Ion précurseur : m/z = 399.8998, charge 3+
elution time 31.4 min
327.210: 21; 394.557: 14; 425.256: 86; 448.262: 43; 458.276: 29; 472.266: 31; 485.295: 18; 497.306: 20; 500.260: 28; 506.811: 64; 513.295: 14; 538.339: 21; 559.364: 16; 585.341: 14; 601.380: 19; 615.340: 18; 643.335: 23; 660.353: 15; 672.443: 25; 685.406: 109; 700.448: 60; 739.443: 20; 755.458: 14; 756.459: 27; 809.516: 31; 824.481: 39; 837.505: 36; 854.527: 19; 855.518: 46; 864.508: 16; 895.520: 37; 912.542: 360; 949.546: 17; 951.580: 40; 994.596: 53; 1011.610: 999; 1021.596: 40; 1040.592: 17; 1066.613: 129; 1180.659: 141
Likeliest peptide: WVARFILHR
Probability: 99%
Alternatives: none
Chemical formula: C58H88N18O10
Calculated mass: 1196.6931 Da
Precursor mass error: -12.9 ppm
Bonds covered: 5 of 8
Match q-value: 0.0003
Organism: Homo sapiens
Observed mass: 1196.678 Da
Annotation: y3 +LHR (425.256); y4 +I (538.339); y5 +F (685.406); y7 +AR (912.542); y8 +V (1011.610); b5 (660.353); y6-NH3 (824.481); y7-NH3 (895.520); y7-NH3²⁺ (448.262); int. VAR (327.210)

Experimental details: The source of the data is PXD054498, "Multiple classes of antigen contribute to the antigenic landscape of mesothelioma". Source organism: Homo sapiens. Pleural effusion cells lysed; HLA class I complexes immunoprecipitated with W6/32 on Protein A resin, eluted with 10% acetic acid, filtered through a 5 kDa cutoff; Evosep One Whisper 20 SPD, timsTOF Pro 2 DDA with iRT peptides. Sample details: material: pleural effusion cells; clinical group: epithelioid malignant pleural mesothelioma; extract: HLA class I peptides (W6/32 immunoprecipitation). There was no protease digestion in this experiment. The spectra were recorded on Bruker Daltonics timsTOF series.